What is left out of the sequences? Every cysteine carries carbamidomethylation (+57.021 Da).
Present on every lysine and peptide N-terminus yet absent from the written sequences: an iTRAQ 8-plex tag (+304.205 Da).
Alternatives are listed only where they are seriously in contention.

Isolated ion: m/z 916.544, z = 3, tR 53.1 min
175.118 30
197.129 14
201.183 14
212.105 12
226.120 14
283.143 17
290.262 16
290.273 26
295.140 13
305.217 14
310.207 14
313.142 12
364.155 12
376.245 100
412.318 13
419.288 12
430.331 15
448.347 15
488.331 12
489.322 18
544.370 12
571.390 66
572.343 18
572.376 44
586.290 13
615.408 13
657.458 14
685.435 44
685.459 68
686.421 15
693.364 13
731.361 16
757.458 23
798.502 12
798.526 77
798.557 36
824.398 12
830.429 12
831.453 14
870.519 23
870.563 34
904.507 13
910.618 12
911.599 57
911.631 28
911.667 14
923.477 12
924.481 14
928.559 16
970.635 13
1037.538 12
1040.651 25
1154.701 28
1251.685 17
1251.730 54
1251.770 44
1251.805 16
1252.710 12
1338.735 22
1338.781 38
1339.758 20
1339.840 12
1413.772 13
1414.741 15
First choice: APVIIIPQSSVSPNAVIADLGLIR 99%
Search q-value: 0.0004
Source protein: Vacuolar protein sorting 13 homolog C (VPS13C, A0ABI7ZRU8)
Protein positions: 1740-1763
Species: Felis catus
Neutral mass: 2746.610 Da
Order taken from the database: P2-V3, P7-V11, A15-I17, L20-I23
Labelled peaks:
175.118 30 y1
197.129 14 internal PV
201.183 14 ?
212.105 12 internal PN
226.120 14 internal PQ
283.143 17 internal PNA
290.262 16 ?
290.273 26 ?
295.140 13 ?
305.217 14 ?
310.207 14 ?
313.142 12 ?
364.155 12 ?
376.245 100 b1
412.318 13 ?
419.288 12 ?
430.331 15 ?
448.347 15 ?
488.331 12 ?
489.322 18 ?
544.370 12 a3
571.390 66 y5
572.343 18 ?
572.376 44 b3
586.290 13 ?
615.408 13 ?
657.458 14 a4
685.435 44 ?
685.459 68 b4
686.421 15 y6
693.364 13 ?
731.361 16 ?
757.458 23 y7
798.502 12 ?
798.526 77 b5
798.557 36 ?
824.398 12 ?
830.429 12 ?
831.453 14 ?
870.519 23 ?
870.563 34 ?
904.507 13 ?
910.618 12 ?
911.599 57 ?
911.631 28 b6
911.667 14 ?
923.477 12 ?
924.481 14 ?
928.559 16 ?
970.635 13 ?
1037.538 12 ?
1040.651 25 y10
1154.701 28 y11
1251.685 17 ?
1251.730 54 y12
1251.770 44 ?
1251.805 16 ?
1252.710 12 ?
1338.735 22 ?
1338.781 38 y13
1339.758 20 ?
1339.840 12 ?
1413.772 13 ?
1414.741 15 ?

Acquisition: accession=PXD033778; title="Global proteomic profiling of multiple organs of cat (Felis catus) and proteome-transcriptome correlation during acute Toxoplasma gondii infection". Sample organism: Felis catus. Experimental condition: time: 7 days post-infection. Enzyme: trypsin. The instrument used was TripleTOF 5600.